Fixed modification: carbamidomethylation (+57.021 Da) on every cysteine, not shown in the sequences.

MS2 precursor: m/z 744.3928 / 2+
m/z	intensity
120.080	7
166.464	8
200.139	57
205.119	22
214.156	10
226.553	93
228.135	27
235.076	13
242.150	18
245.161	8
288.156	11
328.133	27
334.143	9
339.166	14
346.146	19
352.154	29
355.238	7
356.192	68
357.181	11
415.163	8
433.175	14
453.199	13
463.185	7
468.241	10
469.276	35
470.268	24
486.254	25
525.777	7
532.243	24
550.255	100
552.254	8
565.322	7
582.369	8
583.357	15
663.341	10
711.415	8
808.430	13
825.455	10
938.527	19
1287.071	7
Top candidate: NIQIIENIPTM[Oxidation]SV
Match probability: 99%
Modified residues: oxidation on M11
Calculated monoisotopic mass: 1486.7701 Da
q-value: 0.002
Source protein: Peptide/nickel transport system substrate-binding protein (SAMN02745226_00706, A0A1M7SBG3)
Organism: Fervidobacterium gondwanense
Neutral mass: 1486.771 Da
Peptide ends: one end was not made by the enzyme
Order taken from the database: N1-I2, S12-V13
Peak identities: 200.139 [a(2)]; 205.119 [y(2)]; 214.156 [int. IQ-CO]; 228.135 [b(2)]; 235.076 [int. M[Oxidation]S]; 242.150 [int. IQ]; 288.156 [y(3)-CH4SO]; 328.133 [int. PTM[Oxidation]-H2O]; 334.143 [y(3)-H2O]; 339.166 [b(3)-NH3]; 346.146 [int. PTM[Oxidation]]; 352.154 [y(3)]; 356.192 [b(3)]; 433.175 [int. PTM[Oxidation]S]; 453.199 [y(4)]; 469.276 [b(4)]; 486.254 [y(5)-CH4SO]; 532.243 [y(5)-H2O]; 550.255 [y(5)]; 582.369 [b(5)]; 663.341 [y(6)]; 711.415 [b(6)]; 808.430 [b(7)-NH3]; 825.455 [b(7)]; 938.527 [b(8)]

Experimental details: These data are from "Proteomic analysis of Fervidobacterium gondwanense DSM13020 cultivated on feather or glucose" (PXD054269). Sample origin: Fervidobacterium gondwanense DSM 13020. Conditions of this sample: strain: DSM 13020; genome: CP126501. Peptides were generated by digestion with trypsin. For these measurements the instrument was Orbitrap Exploris 480.